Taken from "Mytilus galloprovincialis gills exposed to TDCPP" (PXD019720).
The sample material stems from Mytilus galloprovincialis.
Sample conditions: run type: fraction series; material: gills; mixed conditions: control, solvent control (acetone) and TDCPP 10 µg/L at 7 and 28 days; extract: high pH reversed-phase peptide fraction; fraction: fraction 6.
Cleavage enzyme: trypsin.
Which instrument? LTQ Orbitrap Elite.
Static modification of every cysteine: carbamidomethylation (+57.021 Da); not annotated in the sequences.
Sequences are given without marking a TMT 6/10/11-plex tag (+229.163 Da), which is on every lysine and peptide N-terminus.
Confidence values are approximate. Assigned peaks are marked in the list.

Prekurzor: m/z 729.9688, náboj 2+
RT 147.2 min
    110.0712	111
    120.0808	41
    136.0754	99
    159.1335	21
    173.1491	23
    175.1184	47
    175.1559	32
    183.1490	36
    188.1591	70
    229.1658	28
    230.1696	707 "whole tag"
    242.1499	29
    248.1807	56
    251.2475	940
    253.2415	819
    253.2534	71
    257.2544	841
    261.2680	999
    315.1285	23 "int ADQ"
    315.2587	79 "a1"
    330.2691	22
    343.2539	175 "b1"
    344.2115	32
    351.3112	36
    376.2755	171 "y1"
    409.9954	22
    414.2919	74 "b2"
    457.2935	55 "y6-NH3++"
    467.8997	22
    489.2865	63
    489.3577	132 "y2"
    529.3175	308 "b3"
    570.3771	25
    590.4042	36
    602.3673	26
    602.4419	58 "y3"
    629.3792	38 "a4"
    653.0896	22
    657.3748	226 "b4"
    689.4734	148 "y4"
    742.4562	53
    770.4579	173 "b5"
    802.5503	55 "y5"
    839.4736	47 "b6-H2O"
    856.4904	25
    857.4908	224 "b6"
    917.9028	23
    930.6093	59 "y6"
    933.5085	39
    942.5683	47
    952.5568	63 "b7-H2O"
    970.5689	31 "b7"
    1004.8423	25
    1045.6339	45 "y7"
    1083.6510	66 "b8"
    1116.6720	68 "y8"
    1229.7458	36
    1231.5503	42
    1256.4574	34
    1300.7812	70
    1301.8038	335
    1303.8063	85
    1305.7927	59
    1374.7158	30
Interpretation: LADQLSIIK (near certain)
Modified residues: only the fixed ones
Formula: C61[13C]8H121N13[15N]2O18
Theoretical neutral mass: 1457.9223 Da
Mass error: +0.5 ppm
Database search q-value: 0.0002
Source protein: DnaJ homolog subfamily C member 2 (MGAL_10B029938, A0A8B6BTN1)
Taxon: Mytilus galloprovincialis
Order not fixed by the main ion series: none